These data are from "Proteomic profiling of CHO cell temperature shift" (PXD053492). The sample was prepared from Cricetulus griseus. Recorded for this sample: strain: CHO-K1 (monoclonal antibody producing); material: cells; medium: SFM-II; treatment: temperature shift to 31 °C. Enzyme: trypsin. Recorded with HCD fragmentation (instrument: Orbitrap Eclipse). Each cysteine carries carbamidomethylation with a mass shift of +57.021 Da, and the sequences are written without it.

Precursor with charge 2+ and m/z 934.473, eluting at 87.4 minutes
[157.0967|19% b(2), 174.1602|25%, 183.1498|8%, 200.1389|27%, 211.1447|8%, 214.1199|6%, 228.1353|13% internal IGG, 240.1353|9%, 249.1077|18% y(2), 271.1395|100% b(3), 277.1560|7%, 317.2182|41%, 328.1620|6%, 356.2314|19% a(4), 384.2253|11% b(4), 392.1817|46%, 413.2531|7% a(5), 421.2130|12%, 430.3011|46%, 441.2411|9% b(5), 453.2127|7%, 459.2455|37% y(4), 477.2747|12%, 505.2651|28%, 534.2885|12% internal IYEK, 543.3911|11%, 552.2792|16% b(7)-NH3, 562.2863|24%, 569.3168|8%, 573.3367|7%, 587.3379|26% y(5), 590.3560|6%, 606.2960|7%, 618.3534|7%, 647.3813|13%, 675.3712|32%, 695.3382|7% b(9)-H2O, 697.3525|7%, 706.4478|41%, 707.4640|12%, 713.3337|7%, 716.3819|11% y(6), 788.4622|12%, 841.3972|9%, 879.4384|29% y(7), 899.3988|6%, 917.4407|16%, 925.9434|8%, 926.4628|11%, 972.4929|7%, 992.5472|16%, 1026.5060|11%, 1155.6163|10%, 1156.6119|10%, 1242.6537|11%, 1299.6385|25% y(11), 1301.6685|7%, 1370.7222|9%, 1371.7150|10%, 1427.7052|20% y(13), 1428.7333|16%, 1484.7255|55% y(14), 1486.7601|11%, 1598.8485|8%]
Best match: GVNIGGAGSYIYEKPLTE
P(correct): 99%
Elemental formula: C84H130N20O28
Theoretical neutral mass: 1866.9363 Da
Explained intensity: 40%
Bonds covered: 10 of 17
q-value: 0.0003
Residues whose order the peaks leave open: G1-V2, G6-A7, G8-I11, P15-L16, T17-E18